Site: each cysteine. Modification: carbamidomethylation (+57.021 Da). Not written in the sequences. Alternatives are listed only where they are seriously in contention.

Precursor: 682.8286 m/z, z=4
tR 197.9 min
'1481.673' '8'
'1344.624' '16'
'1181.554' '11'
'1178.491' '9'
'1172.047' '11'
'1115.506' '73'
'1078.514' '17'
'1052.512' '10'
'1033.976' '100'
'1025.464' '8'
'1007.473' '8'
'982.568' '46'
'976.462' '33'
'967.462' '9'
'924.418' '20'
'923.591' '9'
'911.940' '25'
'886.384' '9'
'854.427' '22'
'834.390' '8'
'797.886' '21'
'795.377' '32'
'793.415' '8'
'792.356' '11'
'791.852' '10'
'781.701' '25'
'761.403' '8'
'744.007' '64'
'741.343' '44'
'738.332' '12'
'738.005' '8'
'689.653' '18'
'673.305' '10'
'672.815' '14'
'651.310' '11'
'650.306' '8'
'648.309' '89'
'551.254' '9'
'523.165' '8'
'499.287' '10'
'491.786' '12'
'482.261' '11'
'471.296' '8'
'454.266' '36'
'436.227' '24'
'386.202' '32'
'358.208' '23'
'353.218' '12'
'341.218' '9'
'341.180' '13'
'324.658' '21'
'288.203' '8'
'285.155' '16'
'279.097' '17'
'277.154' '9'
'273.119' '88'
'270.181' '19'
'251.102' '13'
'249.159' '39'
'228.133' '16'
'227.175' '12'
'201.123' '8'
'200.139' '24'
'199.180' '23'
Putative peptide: TGNLLYDEDLLHYEKEFPDNFR
Match probability: 99%
Theoretical neutral mass: 2727.2817 Da | Mass error: +1.3 ppm | Cleavages seen: 17 of 21 | Observed mass: 2727.285 Da
Fragment ions:
'1481.673' '8' <y11>
'1344.624' '16' <y10>
'1181.554' '11' <y9>
'1178.491' '9' <none>
'1172.047' '11' <y18^2+>
'1115.506' '73' <y17^2+>
'1078.514' '17' <none>
'1052.512' '10' <y8>
'1033.976' '100' <y16^2+>
'1025.464' '8' <y16-NH3^2+>
'1007.473' '8' <none>
'982.568' '46' <none>
'976.462' '33' <y15^2+>
'967.462' '9' <b16^2+>
'924.418' '20' <y7>
'923.591' '9' <none>
'911.940' '25' <y14^2+>
'886.384' '9' <none>
'854.427' '22' <y13^2+>
'834.390' '8' <none>
'797.886' '21' <y12^2+>
'795.377' '32' <y6>
'793.415' '8' <none>
'792.356' '11' <none>
'791.852' '10' <none>
'781.701' '25' <y18^3+>
'761.403' '8' <none>
'744.007' '64' <y17^3+>
'741.343' '44' <y11^2+>
'738.332' '12' <none>
'738.005' '8' <none>
'689.653' '18' <y16^3+>
'673.305' '10' <none>
'672.815' '14' <y10^2+>
'651.310' '11' <y15^3+>
'650.306' '8' <none>
'648.309' '89' <y5>
'551.254' '9' <y4>
'523.165' '8' <YDED internal>
'499.287' '10' <b5>
'491.786' '12' <none>
'482.261' '11' <b5-NH3>
'471.296' '8' <none>
'454.266' '36' <none>
'436.227' '24' <y3>
'386.202' '32' <b4>
'358.208' '23' <a4>
'353.218' '12' <none>
'341.218' '9' <NLL internal>
'341.180' '13' <none>
'324.658' '21' <y5^2+>
'288.203' '8' <none>
'285.155' '16' <GNL internal>
'279.097' '17' <YD internal>
'277.154' '9' <LY internal>
'273.119' '88' <b3>
'270.181' '19' <none>
'251.102' '13' <YD-CO internal>
'249.159' '39' <LY-CO internal>
'228.133' '16' <NL internal>
'227.175' '12' <LL internal>
'201.123' '8' <none>
'200.139' '24' <NL-CO internal>
'199.180' '23' <LL-CO internal>

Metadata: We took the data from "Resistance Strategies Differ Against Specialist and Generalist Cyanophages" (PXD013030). Sample details: organism: Synechococcus; treatment: uninfected. Protease: trypsin. Mass spectrometer Q Exactive, fragmentation HCD.